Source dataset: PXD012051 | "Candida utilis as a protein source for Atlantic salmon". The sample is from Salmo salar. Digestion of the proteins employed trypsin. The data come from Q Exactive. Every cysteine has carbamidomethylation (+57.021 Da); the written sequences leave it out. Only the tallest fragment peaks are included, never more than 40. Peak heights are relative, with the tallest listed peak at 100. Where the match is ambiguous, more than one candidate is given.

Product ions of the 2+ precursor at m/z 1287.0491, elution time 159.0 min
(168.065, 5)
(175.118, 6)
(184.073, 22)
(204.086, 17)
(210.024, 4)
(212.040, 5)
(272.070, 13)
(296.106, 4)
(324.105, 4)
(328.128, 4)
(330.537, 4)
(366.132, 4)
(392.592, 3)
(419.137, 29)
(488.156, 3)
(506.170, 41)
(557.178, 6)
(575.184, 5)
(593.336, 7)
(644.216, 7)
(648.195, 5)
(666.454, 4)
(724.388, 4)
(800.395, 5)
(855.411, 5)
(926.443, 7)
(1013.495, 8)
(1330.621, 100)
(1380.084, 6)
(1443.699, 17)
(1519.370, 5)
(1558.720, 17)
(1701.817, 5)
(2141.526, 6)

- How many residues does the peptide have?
  Its length is 22 residues.

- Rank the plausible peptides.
  [Gln->pyro-Glu]-QCFSSCYVDLPGYSAMMGTLFR, probability 99%

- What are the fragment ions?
  1330.62 = y12; 506.17 = b4; 419.14 = b3; 1443.70 = y13; 1558.72 = y14; 272.07 = b2; 1013.50 = y9; 593.34 = y5; 926.44 = y8; 175.12 = y1; 855.41 = y7; 575.18 = b5-H2O; 724.39 = y6; 488.16 = b4-H2O